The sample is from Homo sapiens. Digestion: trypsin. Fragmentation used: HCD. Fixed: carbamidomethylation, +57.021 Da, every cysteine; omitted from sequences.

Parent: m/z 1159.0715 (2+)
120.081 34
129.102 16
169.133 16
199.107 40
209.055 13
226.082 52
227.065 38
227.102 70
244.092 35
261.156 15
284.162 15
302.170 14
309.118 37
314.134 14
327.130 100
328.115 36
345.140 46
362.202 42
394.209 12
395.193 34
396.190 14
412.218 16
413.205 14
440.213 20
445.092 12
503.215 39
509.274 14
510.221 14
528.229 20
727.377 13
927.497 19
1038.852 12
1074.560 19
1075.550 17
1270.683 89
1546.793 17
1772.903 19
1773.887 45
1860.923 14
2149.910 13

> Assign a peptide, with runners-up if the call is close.
QDTISPEFEPVFSLFAFTNK 99%

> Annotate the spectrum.
261.156 -> y2, 362.202 -> y3, 509.274 -> y4, 727.377 -> y6, 927.497 -> y8, 1074.560 -> y9, 1270.683 -> y11, 1546.793 -> y13, 1772.903 -> y15, 244.092 -> b2, 345.140 -> b3, 129.102 -> y1-H2O, 226.082 -> b2-H2O, 227.065 -> b2-NH3, 327.130 -> b3-H2O, 328.115 -> b3-NH3, 440.213 -> b4-H2O, 528.229 -> b5-NH3, 199.107 -> int(PE-CO), 227.102 -> int(PE), 284.162 -> int(TIS-H2O), 302.170 -> int(TIS), 314.134 -> int(SPE), 503.215 -> int(PEFE), 120.081 -> F immonium

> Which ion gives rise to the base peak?
m/z 327.130 is labelled b3-H2O, which refers to the first 3 residues (QDT), charge 1+ after loss of water.

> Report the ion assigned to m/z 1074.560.
Ion y9 is the peak at m/z 1074.560: the last 9 residues (FSLFAFTNK), charge 1+.

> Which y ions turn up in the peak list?
y2, y3, y4, y6, y8, y9, y11, y13 and y15.